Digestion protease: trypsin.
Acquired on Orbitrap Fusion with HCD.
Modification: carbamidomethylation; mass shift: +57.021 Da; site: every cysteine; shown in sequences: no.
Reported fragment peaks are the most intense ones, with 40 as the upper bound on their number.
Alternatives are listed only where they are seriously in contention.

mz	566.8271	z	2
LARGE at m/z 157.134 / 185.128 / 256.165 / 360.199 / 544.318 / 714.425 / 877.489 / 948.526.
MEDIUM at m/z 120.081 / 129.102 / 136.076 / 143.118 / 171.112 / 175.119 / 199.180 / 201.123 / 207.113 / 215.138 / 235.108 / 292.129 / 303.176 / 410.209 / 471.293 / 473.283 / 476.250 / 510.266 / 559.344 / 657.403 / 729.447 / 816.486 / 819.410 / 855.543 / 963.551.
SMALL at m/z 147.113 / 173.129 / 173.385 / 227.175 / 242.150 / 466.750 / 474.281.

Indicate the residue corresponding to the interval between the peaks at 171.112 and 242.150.
The match is alanine (A): gap 71.038, residue mass 71.037.

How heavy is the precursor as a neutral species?
Using (m/z − 1.00728) × 2, the mass is 1131.640 Da.

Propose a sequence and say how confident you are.
GLAYALAIGGAR (99%)

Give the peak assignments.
[(175.119, "y1 +R"), (303.176, "y3 +GA"), (360.199, "y4 +G"), (473.283, "y5 +I"), (544.318, "y6 +A"), (657.403, "y7 +L"), (171.112, "b2 +GL"), (242.150, "b3 +A"), (476.250, "b5 +YA"), (143.118, "a2"), (256.165, "internal ALA"), (136.076, "immonium Y")]

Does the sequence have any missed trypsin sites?
No missed sites.